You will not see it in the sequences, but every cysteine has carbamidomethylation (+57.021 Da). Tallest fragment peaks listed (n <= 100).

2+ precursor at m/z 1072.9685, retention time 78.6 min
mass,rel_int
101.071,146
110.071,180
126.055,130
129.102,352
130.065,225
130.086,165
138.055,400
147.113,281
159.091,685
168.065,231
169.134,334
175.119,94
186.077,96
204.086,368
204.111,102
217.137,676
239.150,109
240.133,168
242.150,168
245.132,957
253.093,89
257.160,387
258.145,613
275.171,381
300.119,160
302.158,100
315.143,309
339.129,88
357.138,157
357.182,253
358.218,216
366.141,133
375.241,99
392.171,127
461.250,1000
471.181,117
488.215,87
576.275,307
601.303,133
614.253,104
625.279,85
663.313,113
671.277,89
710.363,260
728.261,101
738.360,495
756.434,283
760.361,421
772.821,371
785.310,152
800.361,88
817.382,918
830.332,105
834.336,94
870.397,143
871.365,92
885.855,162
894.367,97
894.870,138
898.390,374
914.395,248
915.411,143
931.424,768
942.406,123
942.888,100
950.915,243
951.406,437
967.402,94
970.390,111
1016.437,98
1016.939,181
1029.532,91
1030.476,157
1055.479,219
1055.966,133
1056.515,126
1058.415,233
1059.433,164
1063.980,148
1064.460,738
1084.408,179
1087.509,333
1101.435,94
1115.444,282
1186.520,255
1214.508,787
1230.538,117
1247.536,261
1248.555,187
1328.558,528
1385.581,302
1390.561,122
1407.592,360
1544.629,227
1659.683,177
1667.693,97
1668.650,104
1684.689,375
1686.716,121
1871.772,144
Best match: LMLQDHCCGVNGPSDWQK (99%)
Modifications: only the fixed ones
Chemical formula: C89H137N27O29S3
Calculated monoisotopic mass: 2143.9238 Da
Error: -0.6 ppm
Bonds covered: 17 of 17
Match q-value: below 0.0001
Organism: Mus musculus
Observed mass: 2143.922 Da
Peaks accounted for:
- imm(Q), 101.071
- imm(H), 110.071
- y1-H2O, 129.102
- y1-NH3, 130.086
- y1, 147.113
- imm(W), 159.091
- a2, 217.137
- LQ internal, 242.150
- b2, 245.132
- DH internal, 253.093
- y2-H2O, 257.160
- y2-NH3, 258.145
- y2, 275.171
- PSD internal, 300.119
- WQ internal, 315.143
- GPSD internal, 357.138
- b3, 358.218
- y3, 461.250
- MLQD internal, 488.215
- y4, 576.275
- b5, 601.303
- PSDWQ internal, 614.253
- y5, 663.313
- a6, 710.363
- b6, 738.360
- y6, 760.361
- y13++, 772.821
- y7-NH3, 800.361
- y7, 817.382
- y14++, 830.332
- b15-NH3++, 834.336
- a7, 870.397
- y15-NH3++, 885.855
- y15++, 894.367
- y15++ iso1, 894.870
- b7, 898.390
- y8-NH3, 914.395
- y8, 931.424
- y16-NH3++, 942.406
- y16++, 950.915
- y17++, 1016.437
- y17++ iso1, 1016.939
- y9, 1030.476
- b8, 1058.415
- prec-H2O++, 1063.980
- prec-NH3++, 1064.460
- y10, 1087.509
- b9, 1115.444
- a10, 1186.520
- b10, 1214.508
- y11-NH3, 1230.538
- y11, 1247.536
- b11, 1328.558
- b12, 1385.581
- y12-NH3, 1390.561
- y12, 1407.592
- y13, 1544.629
- y14, 1659.683
- b15-NH3, 1667.693
- b15, 1684.689

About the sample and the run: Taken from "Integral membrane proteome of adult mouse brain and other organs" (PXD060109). Species of origin: Mus musculus. Experimental condition: genotype: wild type; material: bladder; extract: integral membrane fraction (carbonate-extracted); time: adult. Peptides were produced with trypsin as the protease.